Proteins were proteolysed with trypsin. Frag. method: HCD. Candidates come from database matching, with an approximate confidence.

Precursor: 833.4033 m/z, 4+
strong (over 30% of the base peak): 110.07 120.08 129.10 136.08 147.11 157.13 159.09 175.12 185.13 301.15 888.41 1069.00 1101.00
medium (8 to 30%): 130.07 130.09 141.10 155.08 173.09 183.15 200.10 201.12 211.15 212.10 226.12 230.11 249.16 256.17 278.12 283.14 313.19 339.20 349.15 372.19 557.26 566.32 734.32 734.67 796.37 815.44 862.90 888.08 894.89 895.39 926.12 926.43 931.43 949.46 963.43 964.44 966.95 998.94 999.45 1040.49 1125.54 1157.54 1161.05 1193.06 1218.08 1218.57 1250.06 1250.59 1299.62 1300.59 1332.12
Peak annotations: 175.12: y1 +R, 566.32: y4 +FIM, 557.26: y8(2+), 894.89: y14(2+), 963.43: y15(2+) +H, 998.94: y16(2+) +A, 1101.00: y18(2+) +GF, 734.32: y18(3+), 1157.54: y19(2+) +L, 1193.06: y20(2+) +A, 1250.06: y21(2+) +N, 888.08: y22(3+) +Y, 949.46: y24(3+) +AL, 185.13: b2 +LA, 256.17: b3 +A, 862.90: y14-64(2+), 931.43: y15-64(2+), 966.95: y16-64(2+), 1125.54: y19-64(2+), 1161.05: y20-64(2+), 1218.08: y21-64(2+), 339.20: b4-18, 815.44: b8-17, 157.13: a2, 155.08: internal AT-18, 173.09: internal AT, 200.10: internal QA, 212.10: internal TQ-18, 230.11: internal TQ, 278.12: internal YN, 283.14: internal ATQ-18, 301.15: internal ATQ, 313.19: internal QAL, 349.15: internal YNA, 372.19: internal AATQ, 110.07: H immonium, 120.08: F immonium, 136.08: Y immonium, 888.41: y22(3+) iso1, 895.39: y14(2+) iso1, 999.45: y16(2+) iso1, 1218.57: y21-64(2+) iso1
Ranked matches: {"LAATQALYNALGFAHANFNNDM(+15.99)ERDFIMR": 0.90, "LAATQALYNALGFAHANFNNDMERDFIM(+15.99)R": 0.10}
Mods: oxidation on M22; Molecular formula: C146H220N42O44S2; Matched intensity: 71%; Observed mass: 3329.584 Da; Stretches of unproven order: L1-A2, T4-Q5, A6-L7, G12-F13, A16-D21, M22-D25, F26-M28